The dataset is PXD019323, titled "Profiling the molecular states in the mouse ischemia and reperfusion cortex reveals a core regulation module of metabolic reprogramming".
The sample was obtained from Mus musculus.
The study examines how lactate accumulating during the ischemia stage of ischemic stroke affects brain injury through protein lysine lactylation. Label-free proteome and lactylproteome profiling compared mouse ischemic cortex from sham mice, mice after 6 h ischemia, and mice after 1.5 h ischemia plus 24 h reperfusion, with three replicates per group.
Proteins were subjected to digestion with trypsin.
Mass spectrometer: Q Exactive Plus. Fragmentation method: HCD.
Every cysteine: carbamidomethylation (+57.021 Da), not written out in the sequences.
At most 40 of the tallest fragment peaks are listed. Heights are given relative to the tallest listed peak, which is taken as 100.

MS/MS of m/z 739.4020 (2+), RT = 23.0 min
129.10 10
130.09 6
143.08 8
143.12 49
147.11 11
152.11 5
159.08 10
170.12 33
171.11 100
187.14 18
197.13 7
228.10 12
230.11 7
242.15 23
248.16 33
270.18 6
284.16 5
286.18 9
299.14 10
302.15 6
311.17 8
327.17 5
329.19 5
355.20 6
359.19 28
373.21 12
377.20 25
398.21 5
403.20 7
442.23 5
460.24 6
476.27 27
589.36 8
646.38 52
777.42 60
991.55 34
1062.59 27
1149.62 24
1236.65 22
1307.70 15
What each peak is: 147.11 y1 +K, 248.16 y2 +T, 377.20 y3 +E, 476.27 y4 +V, 589.36 y5 +L, 646.38 y6 +G, 777.42 y7 +M, 991.55 y8 +K(+86.04), 1062.59 y9 +A, 1149.62 y10 +S, 1236.65 y11 +S, 1307.70 y12 +A, 171.11 b2 +VA, 242.15 b3 +A, 329.19 b4 +S, 129.10 y1-H2O, 130.09 y1-NH3, 359.19 y3-H2O, 311.17 b4-H2O, 398.21 b5-H2O, 143.12 a2, 143.08 internal-AA, 159.08 internal-AS, 230.11 internal-AAS, 270.18 internal-GLV, 286.18 internal-AK(+86.04), 355.20 internal-SAK(+86.04)-H2O, 373.21 internal-SAK(+86.04), 403.20 internal-K(+86.04)MG, 460.24 internal-SSAK(+86.04)
Proposed peptides:
* VAASSAK(+86.04)MGLVETK 90%
Mass error: +2.5 ppm
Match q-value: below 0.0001
Protein: Methylglutaconyl-CoA hydratase, mitochondrial (Auh, Q9JLZ3)
Position in protein: 173-186
Measured neutral mass: 1476.789 Da
Order not shown by the fragments: V1-A2